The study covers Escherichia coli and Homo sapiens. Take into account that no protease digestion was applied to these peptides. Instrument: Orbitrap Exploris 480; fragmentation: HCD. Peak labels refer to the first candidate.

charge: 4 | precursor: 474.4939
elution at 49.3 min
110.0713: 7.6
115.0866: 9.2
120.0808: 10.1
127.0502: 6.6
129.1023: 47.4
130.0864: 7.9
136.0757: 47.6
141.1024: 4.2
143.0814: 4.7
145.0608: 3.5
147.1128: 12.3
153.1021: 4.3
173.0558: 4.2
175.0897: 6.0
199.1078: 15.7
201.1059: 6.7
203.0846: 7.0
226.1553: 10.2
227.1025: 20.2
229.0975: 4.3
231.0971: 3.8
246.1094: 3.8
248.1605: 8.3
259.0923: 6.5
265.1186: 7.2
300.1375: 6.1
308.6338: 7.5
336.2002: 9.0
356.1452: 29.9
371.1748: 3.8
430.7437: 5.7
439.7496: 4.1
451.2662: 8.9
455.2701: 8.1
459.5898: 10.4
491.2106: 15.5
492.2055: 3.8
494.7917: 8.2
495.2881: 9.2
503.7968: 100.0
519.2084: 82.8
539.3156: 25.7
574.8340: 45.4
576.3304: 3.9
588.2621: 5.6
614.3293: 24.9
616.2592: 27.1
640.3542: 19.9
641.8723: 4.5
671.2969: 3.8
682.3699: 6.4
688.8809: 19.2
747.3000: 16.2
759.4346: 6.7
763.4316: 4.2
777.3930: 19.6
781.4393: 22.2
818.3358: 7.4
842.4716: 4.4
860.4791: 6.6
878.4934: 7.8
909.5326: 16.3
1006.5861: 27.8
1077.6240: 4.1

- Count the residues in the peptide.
  It has 16 residues.

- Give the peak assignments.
  * 147.1128 = y1 +K
* 248.1605 = y2 +T
* 682.3699 = y5 +RFM
* 781.4393 = y6 +V
* 909.5326 = y7 +K
* 455.2701 = y7++
* 1006.5861 = y8 +P
* 503.7968 = y8++
* 336.2002 = y8+++
* 1077.6240 = y9 +A
* 539.3156 = y9++
* 574.8340 = y10++ +A
* 640.3542 = y11++ +M
* 688.8809 = y12++ +P
* 459.5898 = y12+++
* 227.1025 = b2 +PE
* 356.1452 = b3 +E
* 519.2084 = b4 +Y
* 616.2592 = b5 +P
* 747.3000 = b6 +M
* 818.3358 = b7 +A
* 129.1023 = y1-H2O
* 130.0864 = y1-NH3
* 763.4316 = y6-H2O
* 494.7917 = y8-H2O++
* 495.2881 = y8-NH3++
* 199.1078 = a2
* 491.2106 = a4
* 588.2621 = a5
* 115.0866 = internal AA-CO
* 143.0814 = internal AA
* 175.0897 = internal MA-CO
* 203.0846 = internal MA
* 226.1553 = internal PK
* 231.0971 = internal EE-CO
* 259.0923 = internal EE
* 300.1375 = internal PMA
* 371.1748 = internal PMAA
* 759.4346 = internal PKVRFM
* 120.0808 = Imm-F
* 136.0757 = Imm-Y

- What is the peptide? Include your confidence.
  1) PEEYPMAAPKVRFMTK (confident)

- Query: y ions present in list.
  y1, y2, y5, y6, y7, y8, y9, y10, y11 and y12.

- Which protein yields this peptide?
  Ubiquitin-conjugating enzyme E2 N (UBE2N, P61088, Homo sapiens), residues 59 to 74.

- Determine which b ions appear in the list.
  b2, b3, b4, b5, b6 and b7.